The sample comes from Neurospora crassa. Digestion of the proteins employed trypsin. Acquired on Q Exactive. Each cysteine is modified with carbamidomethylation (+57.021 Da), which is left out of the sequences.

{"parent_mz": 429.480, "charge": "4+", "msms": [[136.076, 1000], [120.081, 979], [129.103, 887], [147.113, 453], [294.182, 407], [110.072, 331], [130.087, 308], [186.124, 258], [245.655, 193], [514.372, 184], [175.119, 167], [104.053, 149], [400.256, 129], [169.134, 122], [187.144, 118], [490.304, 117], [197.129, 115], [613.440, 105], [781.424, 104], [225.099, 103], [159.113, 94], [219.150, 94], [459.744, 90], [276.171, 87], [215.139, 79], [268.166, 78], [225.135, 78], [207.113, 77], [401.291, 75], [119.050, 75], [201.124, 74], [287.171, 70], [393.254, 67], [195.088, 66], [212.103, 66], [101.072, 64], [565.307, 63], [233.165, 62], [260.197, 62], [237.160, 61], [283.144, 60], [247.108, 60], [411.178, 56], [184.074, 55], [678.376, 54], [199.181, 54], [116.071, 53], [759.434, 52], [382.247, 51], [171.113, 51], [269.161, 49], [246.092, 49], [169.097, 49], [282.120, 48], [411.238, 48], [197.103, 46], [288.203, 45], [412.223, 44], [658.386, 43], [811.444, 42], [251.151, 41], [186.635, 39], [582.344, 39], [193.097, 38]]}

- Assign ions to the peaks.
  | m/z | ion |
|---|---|
| 147.113 | y1 +K |
| 294.182 | y2 +F |
| 393.254 | y3 +V |
| 197.129 | y3++ |
| 490.304 | y4 +P |
| 245.655 | y4++ |
| 781.424 | y7 +GFS |
| 459.744 | y8++ +H |
| 186.124 | b2 +GK |
| 287.171 | b3 +T |
| 400.256 | b4 +L |
| 129.103 | y1-H2O |
| 130.087 | y1-NH3 |
| 276.171 | y2-H2O |
| 169.097 | b2-NH3 |
| 269.161 | b3-H2O |
| 382.247 | b4-H2O |
| 187.144 | internal TL-CO |
| 195.088 | internal HG |
| 197.103 | internal SH-CO |
| 215.139 | internal TL |
| 225.099 | internal SH |
| 282.120 | internal SHG |
| 110.072 | H immonium |
| 120.081 | F immonium |
| 136.076 | Y immonium |

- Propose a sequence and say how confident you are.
  GKTLYFSHGFSPVFK - near certain, 99%

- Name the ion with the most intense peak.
  The signal at m/z 136.076 corresponds to Y immonium, namely the immonium ion of tyrosine.

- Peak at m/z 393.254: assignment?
  mz=393.254; ion=y3; description=the last 3 residues (VFK), charge 1+